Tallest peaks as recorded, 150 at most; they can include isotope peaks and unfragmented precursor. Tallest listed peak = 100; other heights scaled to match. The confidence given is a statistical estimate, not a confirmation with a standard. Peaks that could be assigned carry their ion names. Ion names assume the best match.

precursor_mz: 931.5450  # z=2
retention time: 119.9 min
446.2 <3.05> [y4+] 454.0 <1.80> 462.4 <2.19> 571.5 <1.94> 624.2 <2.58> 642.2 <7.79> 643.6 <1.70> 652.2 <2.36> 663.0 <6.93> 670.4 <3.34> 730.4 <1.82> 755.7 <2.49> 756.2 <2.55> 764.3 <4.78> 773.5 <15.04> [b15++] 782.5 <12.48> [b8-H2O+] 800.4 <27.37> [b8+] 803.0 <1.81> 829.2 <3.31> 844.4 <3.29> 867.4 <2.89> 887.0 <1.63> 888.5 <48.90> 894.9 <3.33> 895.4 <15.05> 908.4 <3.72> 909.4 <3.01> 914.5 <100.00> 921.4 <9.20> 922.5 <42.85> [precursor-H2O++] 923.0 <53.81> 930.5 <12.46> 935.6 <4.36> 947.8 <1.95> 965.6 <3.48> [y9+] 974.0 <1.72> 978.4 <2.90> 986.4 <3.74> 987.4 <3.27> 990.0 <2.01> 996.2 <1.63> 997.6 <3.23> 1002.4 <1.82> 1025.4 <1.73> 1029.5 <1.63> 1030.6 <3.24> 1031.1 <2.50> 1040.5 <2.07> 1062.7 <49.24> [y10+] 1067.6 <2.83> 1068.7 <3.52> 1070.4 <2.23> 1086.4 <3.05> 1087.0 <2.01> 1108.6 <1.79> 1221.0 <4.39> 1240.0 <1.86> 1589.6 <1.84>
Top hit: EKLAEASAPPILPVEIGK (secure)
Modifications: none
Formula: C85H144N20O26
Mass error: +10.4 ppm
Intensity explained: 30%
Bond coverage: 4 of 17
Protein match: CO dehydrogenase/acetyl-CoA synthase delta subunit, TIM barrel (dsmv_0561, S7TGG6)
Observed mass: 1861.075 Da

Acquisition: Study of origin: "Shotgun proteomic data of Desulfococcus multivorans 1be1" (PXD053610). The sample was prepared from Desulfococcus multivorans DSM 2059. Cell pellets lysed in urea/thiourea buffer, reduced (DTT), alkylated (iodoacetamide), trypsin in-solution digest; nanoLC trap-column with 25 cm C18, 240-min gradient; captive spray ESI, amaZon speed ETD ion trap, positive mode, top-20 MS/MS. Sample conditions: strain: 1be1 (DSM 2059); material: cells; extract: whole-cell lysate, tryptic digest (soluble proteins, shotgun). Protease for the digest: trypsin. Instrument = Bruker Daltonics amaZon series. Expect fragment mass errors of up to 0.5 m/z.